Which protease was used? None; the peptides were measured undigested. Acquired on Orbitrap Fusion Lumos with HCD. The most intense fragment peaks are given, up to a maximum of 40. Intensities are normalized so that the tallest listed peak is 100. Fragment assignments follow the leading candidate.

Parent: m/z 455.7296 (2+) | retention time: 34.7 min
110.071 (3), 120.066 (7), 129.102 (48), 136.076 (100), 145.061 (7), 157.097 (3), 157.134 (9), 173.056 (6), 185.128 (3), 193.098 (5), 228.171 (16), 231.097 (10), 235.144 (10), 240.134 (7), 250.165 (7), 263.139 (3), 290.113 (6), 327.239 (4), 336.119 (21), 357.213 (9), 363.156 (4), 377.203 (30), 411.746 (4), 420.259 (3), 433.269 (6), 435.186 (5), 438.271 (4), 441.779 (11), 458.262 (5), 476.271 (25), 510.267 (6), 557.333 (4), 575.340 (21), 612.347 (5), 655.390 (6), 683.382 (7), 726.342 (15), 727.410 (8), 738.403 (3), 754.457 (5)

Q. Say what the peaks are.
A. 120.066 is y1; 377.203 is y3; 476.271 is y4; 575.340 is y5; 738.403 is y6; 173.056 is b2; 336.119 is b3; 435.186 is b4; 231.097 is y2-18; 458.262 is y4-18; 557.333 is y5-18; 145.061 is a2; 228.171 is internal-VK; 235.144 is internal-YV-28; 263.139 is internal-YV; 327.239 is internal-VVK; 357.213 is internal-VKE; 136.076 is Y immonium

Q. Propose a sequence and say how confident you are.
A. DGYVVKET
Probability correct: 99%

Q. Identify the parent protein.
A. Ribosomal protein S6 kinase alpha-1 (RPS6KA1, Q15418), residues 416 to 423.

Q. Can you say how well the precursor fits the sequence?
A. The calculated value is m/z 455.7295, and the resulting error is +0.3 ppm.

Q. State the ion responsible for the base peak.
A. The ion observed at m/z 136.076 is Y immonium. It represents the immonium ion of tyrosine.

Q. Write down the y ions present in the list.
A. y1, y3, y4, y5 and y6.